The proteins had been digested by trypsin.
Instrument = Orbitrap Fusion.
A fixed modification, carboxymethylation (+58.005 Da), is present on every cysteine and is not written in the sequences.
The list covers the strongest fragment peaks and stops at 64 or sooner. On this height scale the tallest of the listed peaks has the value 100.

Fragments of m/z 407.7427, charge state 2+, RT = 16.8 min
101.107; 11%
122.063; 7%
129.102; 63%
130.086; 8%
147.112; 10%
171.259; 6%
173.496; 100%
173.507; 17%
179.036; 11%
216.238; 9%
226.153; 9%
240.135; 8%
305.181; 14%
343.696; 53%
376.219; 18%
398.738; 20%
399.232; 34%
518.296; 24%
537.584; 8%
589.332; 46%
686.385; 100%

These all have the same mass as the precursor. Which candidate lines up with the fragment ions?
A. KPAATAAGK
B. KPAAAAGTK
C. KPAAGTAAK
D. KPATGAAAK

B, which is KPAAAAGTK. Per candidate, the matched b and y ions number 6 for A, 8 for B, 6 for C and 6 for D.

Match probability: 99%
Fragment matches:
| m/z | ion |
|---|---|
| 101.107 | a1 |
| 129.102 | y1-18 |
| 130.086 | y1-17 |
| 147.112 | y1 |
| 226.153 | b2 |
| 240.135 | int PAA |
| 305.181 | y3 |
| 343.696 | y8(2+) |
| 376.219 | y4 |
| 398.738 | prec-18(2+) |
| 399.232 | prec-17(2+) |
| 518.296 | y6 |
| 589.332 | y7 |
| 686.385 | y8 |